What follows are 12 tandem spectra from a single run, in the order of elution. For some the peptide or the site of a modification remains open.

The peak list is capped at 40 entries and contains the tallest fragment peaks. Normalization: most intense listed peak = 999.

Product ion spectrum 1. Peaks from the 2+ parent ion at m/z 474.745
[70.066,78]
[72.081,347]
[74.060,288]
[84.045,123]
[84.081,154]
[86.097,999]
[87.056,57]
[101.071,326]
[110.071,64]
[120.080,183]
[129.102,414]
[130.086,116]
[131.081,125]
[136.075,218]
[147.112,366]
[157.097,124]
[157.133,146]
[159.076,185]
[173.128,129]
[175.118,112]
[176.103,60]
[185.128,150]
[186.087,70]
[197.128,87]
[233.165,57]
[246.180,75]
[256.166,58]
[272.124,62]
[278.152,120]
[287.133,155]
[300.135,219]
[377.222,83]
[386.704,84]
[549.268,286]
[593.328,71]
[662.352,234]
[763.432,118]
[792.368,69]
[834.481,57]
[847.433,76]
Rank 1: TGQLGDVMK
Reliability: 99%
Taxon: Saccharomyces cerevisiae; Measured neutral mass: 947.475 Da
Fragment matches: immonium V 72.08, a1 74.06, immonium Q-17 84.05, immonium K-17 84.08, immonium L/I 86.10, immonium Q 101.07, y1-18 129.10, y1-17 130.09, a2 131.08, y1 147.11, b2 159.08, internal-GQ 186.09, internal-GDV 272.12, y2 278.15, b3 287.13, y3 377.22, y7-18(2+) 386.70, y5 549.27, y6 662.35, y8 847.43

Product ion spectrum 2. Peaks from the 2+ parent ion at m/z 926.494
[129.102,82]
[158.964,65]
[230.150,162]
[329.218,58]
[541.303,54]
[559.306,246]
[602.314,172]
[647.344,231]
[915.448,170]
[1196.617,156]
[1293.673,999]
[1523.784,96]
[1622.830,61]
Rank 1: TKVTEPPIAPESATTPGR
Reliability: 90%
Taxon: Saccharomyces cerevisiae; Measured neutral mass: 1850.973 Da
Fragment matches: b2 230.15, b3 329.22, b5-18 541.30, b5 559.31, y6 602.31, y13(2+) 647.34, y9 915.45, y12 1196.62, y13 1293.67, b15 1523.78, y16 1622.83

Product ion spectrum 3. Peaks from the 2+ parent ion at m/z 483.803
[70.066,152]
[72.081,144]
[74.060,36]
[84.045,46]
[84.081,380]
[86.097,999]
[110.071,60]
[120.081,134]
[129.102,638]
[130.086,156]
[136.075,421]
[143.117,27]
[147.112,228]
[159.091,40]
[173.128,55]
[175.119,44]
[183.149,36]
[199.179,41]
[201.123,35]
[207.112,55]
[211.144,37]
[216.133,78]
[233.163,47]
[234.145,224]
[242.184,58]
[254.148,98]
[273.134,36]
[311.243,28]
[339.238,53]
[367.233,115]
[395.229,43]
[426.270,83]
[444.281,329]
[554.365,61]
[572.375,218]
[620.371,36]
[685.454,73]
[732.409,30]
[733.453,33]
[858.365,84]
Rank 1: KYSIKISK
Reliability: 85%
Alternative assignments: anything else [15%]
Taxon: Saccharomyces cerevisiae; Measured neutral mass: 965.591 Da
Fragment matches: immonium K-17 84.08, immonium L/I 86.10, y1-18 129.10, y1-17 130.09, immonium Y 136.08, y1 147.11, internal-SI-28 173.13, internal-SI 201.12, y2-18 216.13, y2 234.15, internal-IK 242.18, b6(2+) 367.23, b5 620.37, b6 733.45

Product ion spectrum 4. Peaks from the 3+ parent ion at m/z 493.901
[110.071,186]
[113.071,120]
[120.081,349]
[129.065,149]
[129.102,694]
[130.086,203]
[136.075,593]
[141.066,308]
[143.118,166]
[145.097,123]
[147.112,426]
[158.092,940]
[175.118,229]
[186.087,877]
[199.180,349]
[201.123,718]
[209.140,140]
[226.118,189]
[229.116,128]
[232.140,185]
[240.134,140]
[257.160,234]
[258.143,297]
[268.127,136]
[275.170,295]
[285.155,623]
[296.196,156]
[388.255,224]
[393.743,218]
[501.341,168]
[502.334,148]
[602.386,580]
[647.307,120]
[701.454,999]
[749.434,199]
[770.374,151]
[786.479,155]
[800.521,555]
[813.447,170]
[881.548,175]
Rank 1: DLEM[Oxidation]ELVDKDEK
Reliability: 60%
Alternative assignments: anything else [40%]
Measured neutral mass: 1478.681 Da
Fragment matches: y1-18 129.10, y1-17 130.09, y1 147.11, a2 201.12, b2 229.12, y2-18 258.14

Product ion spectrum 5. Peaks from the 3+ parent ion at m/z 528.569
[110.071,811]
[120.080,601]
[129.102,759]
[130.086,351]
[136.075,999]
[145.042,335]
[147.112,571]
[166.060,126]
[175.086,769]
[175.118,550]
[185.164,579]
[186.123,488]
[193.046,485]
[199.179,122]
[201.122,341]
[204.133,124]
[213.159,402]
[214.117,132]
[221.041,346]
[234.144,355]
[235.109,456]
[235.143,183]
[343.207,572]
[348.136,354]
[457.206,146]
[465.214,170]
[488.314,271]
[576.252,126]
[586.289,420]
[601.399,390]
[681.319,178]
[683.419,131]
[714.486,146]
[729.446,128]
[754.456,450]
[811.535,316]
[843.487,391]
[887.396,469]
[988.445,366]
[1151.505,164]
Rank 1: AC[Methylthio]IVYTWDHQSSK
Reliability: 99%
Taxon: Saccharomyces cerevisiae; Measured neutral mass: 1582.685 Da
Fragment matches: immonium H 110.07, y1-18 129.10, y1-17 130.09, immonium Y 136.08, y1 147.11, a2 193.05, b2 221.04, y2 234.14, y9(2+) 576.25, y5 586.29, y7 887.40, y8 988.45, y9 1151.51

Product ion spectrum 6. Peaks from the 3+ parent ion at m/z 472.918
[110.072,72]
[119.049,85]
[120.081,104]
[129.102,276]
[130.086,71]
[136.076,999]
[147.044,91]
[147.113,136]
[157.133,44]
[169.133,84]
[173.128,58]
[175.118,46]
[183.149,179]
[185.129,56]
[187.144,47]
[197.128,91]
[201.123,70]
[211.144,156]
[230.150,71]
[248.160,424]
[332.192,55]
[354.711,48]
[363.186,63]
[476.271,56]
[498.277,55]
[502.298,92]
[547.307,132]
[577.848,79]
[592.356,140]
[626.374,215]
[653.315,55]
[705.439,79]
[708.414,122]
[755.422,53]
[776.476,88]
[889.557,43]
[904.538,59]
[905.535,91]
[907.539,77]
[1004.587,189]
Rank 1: KLYC[Methylthio]VYVAVGQK
Reliability: 90%
Taxon: Saccharomyces cerevisiae; Measured neutral mass: 1415.732 Da
Fragment matches: y1-18 129.10, y1-17 130.09, immonium Y 136.08, y1 147.11, y3 332.19, y5 502.30, b5 653.32

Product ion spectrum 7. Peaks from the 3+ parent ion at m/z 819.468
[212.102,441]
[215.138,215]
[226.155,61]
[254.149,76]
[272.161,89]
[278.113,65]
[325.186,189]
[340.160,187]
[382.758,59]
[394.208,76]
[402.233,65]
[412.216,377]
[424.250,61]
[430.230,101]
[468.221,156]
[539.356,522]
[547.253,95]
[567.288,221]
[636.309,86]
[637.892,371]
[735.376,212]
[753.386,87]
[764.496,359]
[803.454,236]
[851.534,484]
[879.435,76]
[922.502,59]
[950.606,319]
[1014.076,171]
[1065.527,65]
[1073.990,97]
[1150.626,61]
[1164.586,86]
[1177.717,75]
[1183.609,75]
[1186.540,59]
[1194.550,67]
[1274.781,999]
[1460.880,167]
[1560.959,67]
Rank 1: TGLGTPNQQVSVPNIVSPKPPVVK
Reliability: 90%
Taxon: Saccharomyces cerevisiae; Measured neutral mass: 2455.382 Da
Fragment matches: internal-PN 212.10, internal-PK 226.16, b3-18 254.15, b3 272.16, internal-PNI 325.19, internal-PNQ 340.16, y7(2+) 382.76, a5 402.23, b5-18 412.22, b5 430.23, internal-PNQQ 468.22, y5 539.36, internal-PNQQV 567.29, y12(2+) 637.89, y7 764.50, y8 851.53, b9-18 879.44, y9 950.61, y19(2+) 1014.08, b11-18 1065.53, b12-18 1164.59, y11 1177.72, y12 1274.78, y14 1460.88

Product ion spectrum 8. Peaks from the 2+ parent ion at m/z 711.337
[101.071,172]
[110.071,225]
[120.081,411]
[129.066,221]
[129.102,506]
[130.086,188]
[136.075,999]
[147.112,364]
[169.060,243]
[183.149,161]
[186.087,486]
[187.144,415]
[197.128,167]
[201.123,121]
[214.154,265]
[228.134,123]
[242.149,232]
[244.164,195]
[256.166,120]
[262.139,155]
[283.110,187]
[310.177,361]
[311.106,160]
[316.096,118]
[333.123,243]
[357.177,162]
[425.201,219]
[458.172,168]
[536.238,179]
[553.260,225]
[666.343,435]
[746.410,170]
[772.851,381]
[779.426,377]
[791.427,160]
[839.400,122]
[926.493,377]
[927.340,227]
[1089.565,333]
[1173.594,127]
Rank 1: GQM[Oxidation]YFILQDYK
Reliability: 90%
Taxon: Saccharomyces cerevisiae; Measured neutral mass: 1420.659 Da
Fragment matches: immonium Q 101.07, immonium F 120.08, y1-18 129.10, y1-17 130.09, immonium Y 136.08, y1 147.11, b2-17 169.06, b2 186.09, internal-LQ-28 214.15, internal-LQ 242.15, internal-M[Oxidation]Y-28 283.11, y2 310.18, internal-M[Oxidation]Y 311.11, b3-17 316.10, b3 333.12, internal-LQD 357.18, y3 425.20, internal-M[Oxidation]YF 458.17, y4-17 536.24, y4 553.26, y5 666.34, y6 779.43, y7 926.49, y8 1089.57

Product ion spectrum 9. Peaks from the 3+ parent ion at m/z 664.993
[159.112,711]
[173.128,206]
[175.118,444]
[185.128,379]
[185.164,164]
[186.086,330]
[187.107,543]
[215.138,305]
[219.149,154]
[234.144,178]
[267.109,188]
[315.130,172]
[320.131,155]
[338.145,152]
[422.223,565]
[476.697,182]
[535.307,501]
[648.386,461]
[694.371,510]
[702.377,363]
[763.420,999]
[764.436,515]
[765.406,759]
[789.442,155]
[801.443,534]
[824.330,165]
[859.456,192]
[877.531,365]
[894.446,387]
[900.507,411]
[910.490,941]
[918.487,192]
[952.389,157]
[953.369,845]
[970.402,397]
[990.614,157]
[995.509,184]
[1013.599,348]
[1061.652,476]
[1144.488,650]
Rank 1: QQFHNEGEIFDILSTSK
Reliability: 90%
Taxon: Saccharomyces cerevisiae; Measured neutral mass: 1991.957 Da
Fragment matches: y2 234.14, y4 422.22, b8-18(2+) 476.70, y5 535.31, y6 648.39, y7 763.42, b7-17 824.33, y8 910.49, b8-18 952.39, b8-17 953.37, b8 970.40

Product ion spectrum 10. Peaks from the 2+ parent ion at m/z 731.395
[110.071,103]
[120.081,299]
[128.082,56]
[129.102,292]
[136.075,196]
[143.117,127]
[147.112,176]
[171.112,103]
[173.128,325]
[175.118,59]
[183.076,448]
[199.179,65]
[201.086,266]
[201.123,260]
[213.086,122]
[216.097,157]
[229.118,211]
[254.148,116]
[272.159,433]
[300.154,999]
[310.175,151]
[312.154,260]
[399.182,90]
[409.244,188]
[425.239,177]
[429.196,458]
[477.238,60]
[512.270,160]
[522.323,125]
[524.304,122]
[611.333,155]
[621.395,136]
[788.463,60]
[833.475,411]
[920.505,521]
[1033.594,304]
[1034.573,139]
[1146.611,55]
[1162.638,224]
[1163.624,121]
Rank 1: [Acetyl]-SAVEISPDVLVYK
Reliability: 99%
Taxon: Saccharomyces cerevisiae; Measured neutral mass: 1460.775 Da
Fragment matches: y1-18 129.10, immonium Y 136.08, internal-AV-28 143.12, y1 147.11, internal-AV 171.11, internal-IS-28 173.13, b2-18 183.08, b2 201.09, internal-IS 201.12, internal-PD 213.09, internal-VE 229.12, a3 272.16, b3 300.15, y2 310.18, internal-PDV 312.15, y3 409.24, internal-PDVL 425.24, b4 429.20, y4 522.32, internal-PDVLV 524.30, y5 621.40, y7 833.48, y8 920.51, y9 1033.59, y10 1162.64

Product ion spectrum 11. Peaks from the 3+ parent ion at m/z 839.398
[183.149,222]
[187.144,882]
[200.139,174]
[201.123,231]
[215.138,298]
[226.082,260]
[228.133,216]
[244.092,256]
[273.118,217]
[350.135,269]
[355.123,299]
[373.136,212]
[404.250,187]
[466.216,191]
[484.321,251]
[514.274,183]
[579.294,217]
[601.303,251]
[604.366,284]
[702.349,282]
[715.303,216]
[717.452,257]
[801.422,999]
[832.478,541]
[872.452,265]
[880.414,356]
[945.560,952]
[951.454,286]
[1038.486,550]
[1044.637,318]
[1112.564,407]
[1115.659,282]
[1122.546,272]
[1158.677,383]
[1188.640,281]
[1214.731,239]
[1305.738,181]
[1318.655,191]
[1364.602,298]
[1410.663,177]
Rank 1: SGQPLTDAHYQSFTYQILC[Methylthio]GLK
Reliability: 60%
Alternative assignments: anything else [40%]
Measured neutral mass: 2515.172 Da
Fragment matches: b3 273.12, y4 466.22, y19(2+) 1122.55, y11 1318.66

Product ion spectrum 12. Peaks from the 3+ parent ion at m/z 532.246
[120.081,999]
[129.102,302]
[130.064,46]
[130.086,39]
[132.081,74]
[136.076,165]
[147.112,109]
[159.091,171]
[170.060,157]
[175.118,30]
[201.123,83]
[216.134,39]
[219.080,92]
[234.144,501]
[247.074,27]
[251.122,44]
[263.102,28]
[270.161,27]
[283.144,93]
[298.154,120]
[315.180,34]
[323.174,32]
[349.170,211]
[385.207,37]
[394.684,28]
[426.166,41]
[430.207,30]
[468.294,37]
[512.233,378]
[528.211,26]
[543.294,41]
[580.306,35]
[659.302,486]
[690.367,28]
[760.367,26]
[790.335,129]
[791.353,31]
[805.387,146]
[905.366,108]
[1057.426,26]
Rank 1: WKDIFDMFYDSK
Reliability: 99%
Taxon: Saccharomyces cerevisiae; Measured neutral mass: 1593.716 Da
Fragment matches: immonium F 120.08, y1-18 129.10, y1-17 130.09, immonium Y 136.08, y1 147.11, immonium W 159.09, y2-18 216.13, internal-DM-28 219.08, y2 234.14, internal-DM 247.07, internal-FD 263.10, b2-17 298.15, b2 315.18, y3 349.17, b6-17(2+) 394.68, internal-FYD 426.17, b3 430.21, y4 512.23, b4 543.29, y5 659.30, y6 790.34, b6 805.39, y7 905.37

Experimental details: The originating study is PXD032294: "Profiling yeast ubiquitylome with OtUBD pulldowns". Sample from Saccharomyces cerevisiae. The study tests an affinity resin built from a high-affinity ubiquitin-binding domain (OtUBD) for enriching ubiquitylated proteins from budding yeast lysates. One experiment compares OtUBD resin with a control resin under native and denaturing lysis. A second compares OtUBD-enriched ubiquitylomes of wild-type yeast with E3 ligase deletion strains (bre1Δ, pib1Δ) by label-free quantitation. Sample details: material: whole cell lysate, affinity pulldown eluate; medium: YPD; time: mid-exponential phase. Proteolytic enzyme: trypsin. Recorded on Q Exactive.